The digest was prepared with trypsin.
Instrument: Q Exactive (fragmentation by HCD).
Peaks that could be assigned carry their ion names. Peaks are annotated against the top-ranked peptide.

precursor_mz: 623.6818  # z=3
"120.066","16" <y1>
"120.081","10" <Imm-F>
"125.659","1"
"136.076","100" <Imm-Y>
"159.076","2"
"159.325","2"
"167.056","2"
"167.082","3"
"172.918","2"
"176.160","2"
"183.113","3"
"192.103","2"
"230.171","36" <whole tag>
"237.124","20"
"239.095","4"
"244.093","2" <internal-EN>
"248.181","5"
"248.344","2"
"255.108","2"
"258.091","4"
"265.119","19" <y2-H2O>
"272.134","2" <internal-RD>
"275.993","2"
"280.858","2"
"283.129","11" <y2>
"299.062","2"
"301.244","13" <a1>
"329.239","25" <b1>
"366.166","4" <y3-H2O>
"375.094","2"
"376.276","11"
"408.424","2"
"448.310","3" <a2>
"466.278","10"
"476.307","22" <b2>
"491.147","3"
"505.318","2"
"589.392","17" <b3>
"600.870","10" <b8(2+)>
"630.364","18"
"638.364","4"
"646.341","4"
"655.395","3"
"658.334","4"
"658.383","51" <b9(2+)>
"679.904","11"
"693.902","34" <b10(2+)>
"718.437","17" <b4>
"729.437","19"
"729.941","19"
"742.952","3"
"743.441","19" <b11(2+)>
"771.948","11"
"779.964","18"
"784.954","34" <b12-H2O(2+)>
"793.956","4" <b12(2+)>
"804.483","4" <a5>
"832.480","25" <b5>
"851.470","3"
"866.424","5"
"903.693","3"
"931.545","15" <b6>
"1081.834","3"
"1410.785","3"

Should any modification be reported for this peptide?
Yes (a TMT 6/10/11-plex tag on the N-terminus).

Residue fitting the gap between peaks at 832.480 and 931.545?
The separation is 99.065, consistent with valine (V) at residue mass 99.068.

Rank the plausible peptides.
(tmt)-VFLENVIRDAVTYT
Estimated probability: 99%

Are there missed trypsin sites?
The count is 1, after R8.

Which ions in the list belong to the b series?
b1, b2, b3, b4, b5, b6, b8, b9, b10, b11 and b12.

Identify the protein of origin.
Histone H4 (H4C1, P62805), residues 61 to 74.